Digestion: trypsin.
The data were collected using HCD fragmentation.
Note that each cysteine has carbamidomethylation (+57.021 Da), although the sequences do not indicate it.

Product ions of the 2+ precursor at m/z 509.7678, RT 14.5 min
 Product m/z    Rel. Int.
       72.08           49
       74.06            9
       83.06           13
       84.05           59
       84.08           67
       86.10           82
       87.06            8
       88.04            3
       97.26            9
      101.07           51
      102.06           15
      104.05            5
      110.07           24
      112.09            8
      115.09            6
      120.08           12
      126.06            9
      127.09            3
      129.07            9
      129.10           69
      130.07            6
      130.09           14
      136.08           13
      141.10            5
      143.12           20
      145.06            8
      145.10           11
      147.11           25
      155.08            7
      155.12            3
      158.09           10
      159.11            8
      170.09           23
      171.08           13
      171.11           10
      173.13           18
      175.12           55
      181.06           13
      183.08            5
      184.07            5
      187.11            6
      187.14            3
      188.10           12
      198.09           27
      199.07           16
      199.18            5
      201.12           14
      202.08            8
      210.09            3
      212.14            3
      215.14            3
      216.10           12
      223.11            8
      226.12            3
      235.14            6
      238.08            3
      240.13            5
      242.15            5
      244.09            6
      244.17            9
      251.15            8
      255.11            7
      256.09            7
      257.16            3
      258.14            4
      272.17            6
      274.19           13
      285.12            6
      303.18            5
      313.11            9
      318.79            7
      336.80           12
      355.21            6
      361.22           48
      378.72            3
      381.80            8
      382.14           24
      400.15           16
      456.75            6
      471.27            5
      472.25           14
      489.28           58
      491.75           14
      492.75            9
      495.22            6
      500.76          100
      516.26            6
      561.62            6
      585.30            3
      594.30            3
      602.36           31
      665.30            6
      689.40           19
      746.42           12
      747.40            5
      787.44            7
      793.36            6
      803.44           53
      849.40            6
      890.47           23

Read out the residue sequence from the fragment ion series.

The precursor, m/z 509.7678 with charge state 2+, has neutral mass 1017.521 Da.

y series from the C-terminal end, starting value H2O + H+ (19.018):
y1 175.12: +156.10 = R
y2 274.19: +99.07 = V
y3 361.22: +87.03 = S
y4 489.28: +128.06 = Q
y5 602.36: +113.08 = L/I
y6 689.40: +87.04 = S
y7 746.42: +57.02 = G
y8 803.44: +57.02 = G
y9 890.47: +87.03 = S
Last y ion to MH+: 128.06 = Q

The spectrum is assigned to QSGGSLQSVR, calculated mass 1017.520 Da. The mass differences alone cannot distinguish L from I.

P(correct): 0.99
Peak annotations:
- imm V, 72.08
- imm Q-NH3, 84.05
- imm L/I, 86.10
- a1, 101.07
- imm R-NH3, 112.09
- int SG, 145.06
- y1-NH3, 158.09
- int SV-CO, 159.11
- int SL-CO, 173.13
- y1, 175.12
- int SGG-H2O, 184.07
- int SV, 187.11
- a2, 188.10
- b2-H2O, 198.09
- b2-NH3, 199.07
- int SL, 201.12
- int SGG, 202.08
- b2, 216.10
- int GSL-H2O, 240.13
- int LQ, 242.15
- b3-H2O, 255.11
- b3-NH3, 256.09
- y2-NH3, 257.16
- int GSL, 258.14
- y2, 274.19
- b4-NH3, 313.11
- y3, 361.22
- b5-NH3, 400.15
- y4-H2O, 471.27
- y4-NH3, 472.25
- y4, 489.28
- precursor-H2O(2+), 500.76
- y5, 602.36
- y6, 689.40
- y7, 746.42
- y8, 803.44
- y9, 890.47